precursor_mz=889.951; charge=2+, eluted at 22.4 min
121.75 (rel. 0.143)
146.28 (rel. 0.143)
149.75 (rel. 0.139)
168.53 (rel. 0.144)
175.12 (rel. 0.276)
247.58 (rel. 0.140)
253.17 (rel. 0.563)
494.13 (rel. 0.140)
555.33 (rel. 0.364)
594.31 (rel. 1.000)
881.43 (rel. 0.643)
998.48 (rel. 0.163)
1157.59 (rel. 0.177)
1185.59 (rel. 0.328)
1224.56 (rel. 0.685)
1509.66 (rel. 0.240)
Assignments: 175.12 = y1; 594.31 = y5; 998.48 = y8; 555.33 = b5; 1185.59 = b10; 253.17 = b2-NH3; 881.43 = precursor-NH3^2
Candidate: IRVGEPEFQEPHGQR
Estimated confidence: fairly high
PTMs: none
Formula: C77H119N25O24
Monoisotopic mass: 1777.8860 Da
Explained intensity: 63%
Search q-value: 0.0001
From protein: DNA-directed RNA polymerase subunit beta (PF1564, Q8U0M3)
Protein positions: 67-81
Taxon: Pyrococcus furiosus
Residues the ladder does not order: I1-E5, P6-E7, F8-E10, P11-Q14

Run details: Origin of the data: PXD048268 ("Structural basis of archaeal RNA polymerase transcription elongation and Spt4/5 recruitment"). The sample under study is from Pyrococcus furiosus. Conditions of this sample: material: His-tag affinity eluate from cell lysate; genotype: His-tagged rpoD (RNA polymerase subunit D); treatment: pulldown bait: His-tagged RNA polymerase; time: 12 hours growth; medium: half-strength SME with yeast extract, peptone, pyruvate; setting: 95 °C, anaerobic. The peptides come from proteins digested with trypsin. MS instrument: Q Exactive HF.